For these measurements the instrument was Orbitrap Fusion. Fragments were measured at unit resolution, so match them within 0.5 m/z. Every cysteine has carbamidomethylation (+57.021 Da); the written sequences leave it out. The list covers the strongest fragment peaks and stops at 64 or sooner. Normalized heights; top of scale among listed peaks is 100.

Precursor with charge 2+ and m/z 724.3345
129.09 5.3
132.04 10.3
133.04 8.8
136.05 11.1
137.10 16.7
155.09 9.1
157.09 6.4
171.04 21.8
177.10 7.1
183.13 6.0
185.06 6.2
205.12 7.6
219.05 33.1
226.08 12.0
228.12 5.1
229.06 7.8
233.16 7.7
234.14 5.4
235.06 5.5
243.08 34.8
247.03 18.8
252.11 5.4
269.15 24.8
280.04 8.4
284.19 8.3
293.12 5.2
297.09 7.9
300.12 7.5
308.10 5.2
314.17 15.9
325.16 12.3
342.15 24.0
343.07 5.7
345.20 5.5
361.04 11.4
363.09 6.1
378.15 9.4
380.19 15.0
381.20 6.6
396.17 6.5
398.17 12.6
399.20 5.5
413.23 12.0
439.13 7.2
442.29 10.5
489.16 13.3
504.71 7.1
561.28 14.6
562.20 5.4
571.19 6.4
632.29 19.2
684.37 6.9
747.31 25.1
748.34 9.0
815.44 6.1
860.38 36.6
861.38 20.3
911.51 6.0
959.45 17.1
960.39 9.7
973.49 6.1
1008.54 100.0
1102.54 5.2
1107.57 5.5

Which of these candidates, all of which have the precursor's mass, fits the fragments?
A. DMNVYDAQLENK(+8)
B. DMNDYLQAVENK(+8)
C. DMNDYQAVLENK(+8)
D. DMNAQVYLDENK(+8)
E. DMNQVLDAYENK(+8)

Best fit: E
A count of matched b and y ions gives 6 for A, 5 for B, 5 for C, 5 for D and 11 for E.

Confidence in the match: 0.99
Ions assigned:
- 136.05: imm Y
- 137.10: y1-H2O+
- 155.09: y1+
- 219.05: a2+
- 229.06: b2-H2O+
- 247.03: b2+
- 252.11: y2-NH3+
- 269.15: y2+
- 361.04: b3+
- 380.19: y3-H2O+
- 398.17: y3+
- 489.16: b4+
- 561.28: y4+
- 562.20: y4+ M+1
- 571.19: b5-NH3+
- 632.29: y5+
- 684.37: b6-NH3+
- 747.31: y6+
- 748.34: y6+ M+1
- 860.38: y7+
- 861.38: y7+ M+1
- 959.45: y8+
- 960.39: y8+ M+1